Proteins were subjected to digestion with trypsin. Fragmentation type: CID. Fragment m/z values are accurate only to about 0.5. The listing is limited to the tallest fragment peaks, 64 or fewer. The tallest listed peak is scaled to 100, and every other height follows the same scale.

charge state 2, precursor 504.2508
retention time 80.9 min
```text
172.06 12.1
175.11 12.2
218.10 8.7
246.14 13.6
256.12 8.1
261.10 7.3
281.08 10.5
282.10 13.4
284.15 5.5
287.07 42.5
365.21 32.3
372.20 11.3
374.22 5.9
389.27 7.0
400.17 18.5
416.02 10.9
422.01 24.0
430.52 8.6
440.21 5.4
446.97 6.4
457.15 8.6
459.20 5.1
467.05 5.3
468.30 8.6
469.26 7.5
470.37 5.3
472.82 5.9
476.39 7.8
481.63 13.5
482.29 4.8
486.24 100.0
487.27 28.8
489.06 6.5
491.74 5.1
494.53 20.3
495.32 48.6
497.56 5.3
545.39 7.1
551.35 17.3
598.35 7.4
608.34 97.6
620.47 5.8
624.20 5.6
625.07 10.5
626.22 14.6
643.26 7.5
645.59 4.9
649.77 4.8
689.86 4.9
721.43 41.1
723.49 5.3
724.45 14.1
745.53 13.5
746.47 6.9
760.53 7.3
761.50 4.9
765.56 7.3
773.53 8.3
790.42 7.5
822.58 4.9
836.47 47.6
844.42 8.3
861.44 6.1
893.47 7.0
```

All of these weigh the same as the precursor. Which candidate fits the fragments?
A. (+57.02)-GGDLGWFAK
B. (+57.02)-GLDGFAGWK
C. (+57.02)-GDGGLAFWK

Candidate A. Compare the matched b and y ions: 15 for A, 5 for B and 8 for C.

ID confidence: highly likely, 85%
Fragment ions: {"172.06": "b2+", "218.10": "y2+", "287.07": "b3+", "365.21": "y3+", "372.20": "a4+", "400.17": "b4+", "457.15": "b5+", "495.32": "precursor-H2O++", "551.35": "y4+", "608.34": "y5+", "643.26": "b6+", "721.43": "y6+", "790.42": "b7+", "836.47": "y7+", "861.44": "b8+", "893.47": "y8+"}